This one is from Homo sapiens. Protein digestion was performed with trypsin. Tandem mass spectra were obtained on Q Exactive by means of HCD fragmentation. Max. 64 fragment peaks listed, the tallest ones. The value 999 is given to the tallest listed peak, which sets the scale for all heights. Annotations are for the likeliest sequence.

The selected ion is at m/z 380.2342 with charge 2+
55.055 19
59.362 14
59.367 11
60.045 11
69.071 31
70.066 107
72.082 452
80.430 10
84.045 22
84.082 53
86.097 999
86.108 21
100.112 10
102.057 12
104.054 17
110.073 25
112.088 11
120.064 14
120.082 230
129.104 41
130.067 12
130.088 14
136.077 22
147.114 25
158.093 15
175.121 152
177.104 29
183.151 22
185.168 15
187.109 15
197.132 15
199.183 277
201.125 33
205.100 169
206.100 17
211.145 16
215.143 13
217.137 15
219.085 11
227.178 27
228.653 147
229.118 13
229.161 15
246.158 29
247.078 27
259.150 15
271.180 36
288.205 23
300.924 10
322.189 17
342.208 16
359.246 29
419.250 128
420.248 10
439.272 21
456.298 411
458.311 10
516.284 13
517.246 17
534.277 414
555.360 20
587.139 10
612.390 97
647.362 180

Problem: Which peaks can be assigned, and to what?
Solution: 70.066 [Imm-P], 72.082 [Imm-V], 86.097 [Imm-L/I], 112.088 [Imm-R-NH3], 120.082 [Imm-F], 158.093 [y1-NH3], 175.121 [y1], 177.104 [a2], 183.151 [internal PL-CO], 197.132 [internal VP], 205.100 [b2], 211.145 [internal PL], 228.653 [y4++], 246.158 [y2], 359.246 [y3], 439.272 [y4-NH3], 456.298 [y4], 612.390 [y6]

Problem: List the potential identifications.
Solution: FGVPLAR
Probability correct: 99%
Competing matches: none

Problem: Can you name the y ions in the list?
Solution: y1, y2, y3, y4 and y6.

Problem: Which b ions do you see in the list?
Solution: b2.

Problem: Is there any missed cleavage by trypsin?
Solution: None present.

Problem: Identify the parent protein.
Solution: Glutaryl-CoA dehydrogenase, mitochondrial (GCDH, Q92947), residues 322 to 328.